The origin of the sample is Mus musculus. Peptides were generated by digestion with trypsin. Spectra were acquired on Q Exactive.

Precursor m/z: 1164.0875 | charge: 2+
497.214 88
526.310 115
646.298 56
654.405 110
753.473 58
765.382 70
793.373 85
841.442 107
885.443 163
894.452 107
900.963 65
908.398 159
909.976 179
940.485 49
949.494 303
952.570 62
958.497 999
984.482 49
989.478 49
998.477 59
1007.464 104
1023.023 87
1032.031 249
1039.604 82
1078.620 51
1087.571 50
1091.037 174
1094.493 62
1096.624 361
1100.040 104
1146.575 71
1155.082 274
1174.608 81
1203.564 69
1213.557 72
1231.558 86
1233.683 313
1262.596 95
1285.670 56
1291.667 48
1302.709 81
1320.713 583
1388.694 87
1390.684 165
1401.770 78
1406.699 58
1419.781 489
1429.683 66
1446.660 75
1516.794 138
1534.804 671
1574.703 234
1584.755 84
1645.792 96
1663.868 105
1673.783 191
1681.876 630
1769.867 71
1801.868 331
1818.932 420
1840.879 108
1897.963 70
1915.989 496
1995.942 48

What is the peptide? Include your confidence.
{"TYFPHFDVSHGSAQVKGHGKK": "very strong, 99%"}

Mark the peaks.
526.31	y(5)
654.41	y(6)
753.47	y(7)
952.57	y(9)
1039.60	y(10)
1096.62	y(11)
1233.68	y(12)
1320.71	y(13)
1419.78	y(14)
1534.80	y(15)
1681.88	y(16)
841.44	y(16) 2+
1818.93	y(17)
909.98	y(17) 2+
1915.99	y(18)
958.50	y(18) 2+
1032.03	y(19) 2+
646.30	b(5)
793.37	b(6)
908.40	b(7)
1007.46	b(8)
1094.49	b(9)
1231.56	b(10)
1574.70	b(14)
1673.78	b(15)
1801.87	b(16)
1995.94	b(18)
998.48	b(18) 2+
1091.04	b(20) 2+
1078.62	y(11)-H2O
1302.71	y(13)-H2O
1401.77	y(14)-H2O
1516.79	y(15)-H2O
1663.87	y(16)-H2O
900.96	y(17)-H2O 2+
1897.96	y(18)-H2O
949.49	y(18)-H2O 2+
1023.02	y(19)-H2O 2+
1840.88	b(17)-H2O
989.48	b(18)-H2O 2+
1203.56	a(10)
1155.08	parent-H2O 2+
497.21	internal PHFD

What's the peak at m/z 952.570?
The ion at m/z 952.570 is y(9), corresponding to the last 9 residues (AQVKGHGKK), charge 1+.

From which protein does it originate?
Hemoglobin subunit alpha (Hba, P01942), residues 42 to 62; it is shared, with other genes numbering 7.

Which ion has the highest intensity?
m/z 958.497: y(18) 2+, the last 18 residues (PHFDVSHGSAQVKGHGKK), charge 2+.

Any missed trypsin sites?
The enzyme failed to cut after K16 and K20, giving a count of 2.